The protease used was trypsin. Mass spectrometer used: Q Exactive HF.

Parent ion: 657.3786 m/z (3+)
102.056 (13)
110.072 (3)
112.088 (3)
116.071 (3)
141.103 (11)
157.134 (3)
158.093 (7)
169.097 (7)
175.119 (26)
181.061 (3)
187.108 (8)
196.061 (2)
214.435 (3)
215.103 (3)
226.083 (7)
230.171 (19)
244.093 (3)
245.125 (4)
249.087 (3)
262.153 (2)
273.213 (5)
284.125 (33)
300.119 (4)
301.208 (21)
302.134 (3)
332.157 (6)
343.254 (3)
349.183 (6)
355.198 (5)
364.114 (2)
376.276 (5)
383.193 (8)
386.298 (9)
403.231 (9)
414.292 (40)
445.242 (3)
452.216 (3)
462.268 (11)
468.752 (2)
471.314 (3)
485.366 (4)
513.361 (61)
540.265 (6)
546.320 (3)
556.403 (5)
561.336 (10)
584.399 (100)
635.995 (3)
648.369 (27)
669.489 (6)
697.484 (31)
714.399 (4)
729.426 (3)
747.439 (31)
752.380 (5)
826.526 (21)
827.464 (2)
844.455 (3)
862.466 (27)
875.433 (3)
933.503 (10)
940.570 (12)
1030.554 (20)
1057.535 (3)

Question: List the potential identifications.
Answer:
- (tmt)-AIVAIENPADVSVISSR (prob. 0.99)

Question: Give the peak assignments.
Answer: 102.056 = immonium E; 112.088 = immonium R-NH3; 141.103 = PA-CO internal; 158.093 = y1-NH3; 169.097 = PA internal; 175.119 = y1; 187.108 = VS internal; 215.103 = DV internal; 226.083 = EN-H2O internal; 230.171 = cleaved tag; 244.093 = EN internal; 245.125 = y2-NH3; 262.153 = y2; 273.213 = a1; 284.125 = PAD internal; 301.208 = b1; 302.134 = DVS internal; 332.157 = y3-NH3; 349.183 = y3; 383.193 = PADV internal; 386.298 = a2; 414.292 = b2; 445.242 = y4-NH3; 462.268 = y4; 485.366 = a3; 513.361 = b3; 556.403 = a4; 561.336 = y5; 584.399 = b4; 648.369 = y6; 669.489 = a5; 697.484 = b5; 729.426 = y7-H2O; 747.439 = y7; 826.526 = b6; 844.455 = y8-H2O; 862.466 = y8; 933.503 = y9; 940.570 = b7; 1030.554 = y10

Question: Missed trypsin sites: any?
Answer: None present.

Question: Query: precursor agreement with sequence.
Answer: The computed m/z is 657.3755; the error is therefore +4.7 ppm.